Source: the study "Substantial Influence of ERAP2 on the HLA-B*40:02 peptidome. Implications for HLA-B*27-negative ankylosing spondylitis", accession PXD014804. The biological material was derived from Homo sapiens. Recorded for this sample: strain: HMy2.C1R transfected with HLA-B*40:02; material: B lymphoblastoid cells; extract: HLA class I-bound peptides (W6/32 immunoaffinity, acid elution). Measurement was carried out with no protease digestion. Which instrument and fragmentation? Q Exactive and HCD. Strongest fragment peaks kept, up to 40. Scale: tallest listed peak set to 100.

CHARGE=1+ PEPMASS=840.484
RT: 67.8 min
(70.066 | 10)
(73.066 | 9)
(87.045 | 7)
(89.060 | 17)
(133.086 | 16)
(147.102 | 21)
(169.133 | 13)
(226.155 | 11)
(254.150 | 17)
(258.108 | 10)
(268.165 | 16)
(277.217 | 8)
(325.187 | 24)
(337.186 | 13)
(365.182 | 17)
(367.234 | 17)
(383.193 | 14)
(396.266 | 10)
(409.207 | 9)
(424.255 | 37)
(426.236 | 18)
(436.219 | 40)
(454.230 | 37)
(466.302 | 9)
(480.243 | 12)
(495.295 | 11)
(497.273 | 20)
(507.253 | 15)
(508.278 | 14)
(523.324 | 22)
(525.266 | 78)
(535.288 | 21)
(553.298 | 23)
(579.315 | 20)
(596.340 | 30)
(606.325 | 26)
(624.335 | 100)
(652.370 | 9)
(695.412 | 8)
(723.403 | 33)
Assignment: AEGPVAVVV [99%]
PTMs: none
Elemental formula: C38H65N9O12
Theoretical neutral mass: 839.4753 Da
Cleavages seen: 5 of 8
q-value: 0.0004
Protein: E3 ubiquitin-protein ligase ZNF598 (ZNF598, Q86UK7)
Position in protein: 625-633
Observed mass: 839.477 Da
Stretches of unproven order: A1-G3, P4-V5
Fragment annotation:
258.11 b3 +AEG
454.23 b5 +PV
525.27 b6 +A
624.34 b7 +V
723.40 b8 +V
436.22 b5-H2O
507.25 b6-H2O
606.33 b7-H2O
426.24 a5
497.27 a6
596.34 a7
695.41 a8
254.15 internal GPV
268.17 internal PVA
325.19 internal GPVA
367.23 internal PVAV
383.19 internal EGPV
466.30 internal PVAVV
70.07 P immonium